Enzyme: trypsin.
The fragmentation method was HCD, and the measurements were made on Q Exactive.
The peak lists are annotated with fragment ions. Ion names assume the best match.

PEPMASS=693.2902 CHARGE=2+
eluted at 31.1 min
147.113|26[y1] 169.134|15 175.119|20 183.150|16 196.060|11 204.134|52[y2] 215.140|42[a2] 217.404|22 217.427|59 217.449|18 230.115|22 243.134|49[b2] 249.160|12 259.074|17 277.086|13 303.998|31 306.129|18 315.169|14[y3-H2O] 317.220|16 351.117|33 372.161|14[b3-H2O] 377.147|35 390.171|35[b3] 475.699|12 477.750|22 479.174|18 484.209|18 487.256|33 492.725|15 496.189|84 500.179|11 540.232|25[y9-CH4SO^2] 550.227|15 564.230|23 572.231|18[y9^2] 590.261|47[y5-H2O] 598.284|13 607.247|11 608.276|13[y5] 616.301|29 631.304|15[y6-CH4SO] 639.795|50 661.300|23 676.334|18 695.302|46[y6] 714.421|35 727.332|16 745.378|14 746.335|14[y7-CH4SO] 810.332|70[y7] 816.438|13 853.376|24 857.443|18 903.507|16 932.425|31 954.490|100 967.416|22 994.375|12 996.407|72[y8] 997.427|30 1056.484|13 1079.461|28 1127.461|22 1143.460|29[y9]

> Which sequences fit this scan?
IEM[+15.9949]WDSM[+15.9949]QEGK
Confidence in the match: confident, 99%

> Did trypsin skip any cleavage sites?
None were missed.